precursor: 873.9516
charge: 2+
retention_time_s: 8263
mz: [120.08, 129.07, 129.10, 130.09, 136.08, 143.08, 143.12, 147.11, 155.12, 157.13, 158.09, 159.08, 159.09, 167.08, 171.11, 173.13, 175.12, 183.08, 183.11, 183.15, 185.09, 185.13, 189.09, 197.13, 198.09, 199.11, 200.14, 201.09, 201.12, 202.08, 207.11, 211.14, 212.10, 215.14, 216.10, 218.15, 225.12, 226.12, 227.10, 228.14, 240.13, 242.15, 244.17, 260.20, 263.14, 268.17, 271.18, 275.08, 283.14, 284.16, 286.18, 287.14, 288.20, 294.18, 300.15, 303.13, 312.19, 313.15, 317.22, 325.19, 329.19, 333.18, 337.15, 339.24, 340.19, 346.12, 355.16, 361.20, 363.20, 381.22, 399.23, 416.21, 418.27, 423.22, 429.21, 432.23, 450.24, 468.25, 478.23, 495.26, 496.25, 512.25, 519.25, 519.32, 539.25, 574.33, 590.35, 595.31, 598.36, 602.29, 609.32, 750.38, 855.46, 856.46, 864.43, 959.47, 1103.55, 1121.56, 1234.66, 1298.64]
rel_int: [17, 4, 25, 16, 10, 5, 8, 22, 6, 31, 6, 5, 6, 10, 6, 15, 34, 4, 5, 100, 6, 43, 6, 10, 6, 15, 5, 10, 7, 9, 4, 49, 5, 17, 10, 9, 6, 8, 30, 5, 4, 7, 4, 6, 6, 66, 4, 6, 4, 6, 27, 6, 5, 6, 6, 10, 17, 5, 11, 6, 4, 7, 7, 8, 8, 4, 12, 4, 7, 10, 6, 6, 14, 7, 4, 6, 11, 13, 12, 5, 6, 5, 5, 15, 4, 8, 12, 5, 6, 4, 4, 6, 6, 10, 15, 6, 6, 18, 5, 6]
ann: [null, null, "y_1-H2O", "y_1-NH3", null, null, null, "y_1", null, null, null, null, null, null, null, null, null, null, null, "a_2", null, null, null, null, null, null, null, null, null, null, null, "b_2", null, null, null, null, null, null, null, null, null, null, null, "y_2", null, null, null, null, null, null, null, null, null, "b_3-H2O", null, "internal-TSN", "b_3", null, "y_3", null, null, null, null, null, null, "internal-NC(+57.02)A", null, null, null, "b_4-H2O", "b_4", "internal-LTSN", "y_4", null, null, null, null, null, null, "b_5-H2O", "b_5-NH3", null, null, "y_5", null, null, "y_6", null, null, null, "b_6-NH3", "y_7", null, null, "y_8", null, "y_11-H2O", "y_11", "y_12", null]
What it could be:
- PLTSNLGTVNC(+57.02)ATTGIK (0.90)
Mass error: -5.5 ppm; Backbone bonds with an ion: 13 of 16; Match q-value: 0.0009; Specificity: one end was not made by the enzyme; Residues the ladder does not order: P1-L2, G7-V9

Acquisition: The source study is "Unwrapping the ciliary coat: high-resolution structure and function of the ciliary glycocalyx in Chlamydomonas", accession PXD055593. Species sampled: Chlamydomonas reinhardtii. The sample: strain: M32; genotype: wild type; material: isolated cilia. Proteins were digested with trypsin. The measurements used Q Exactive HF as the mass spectrometer and HCD for fragmentation.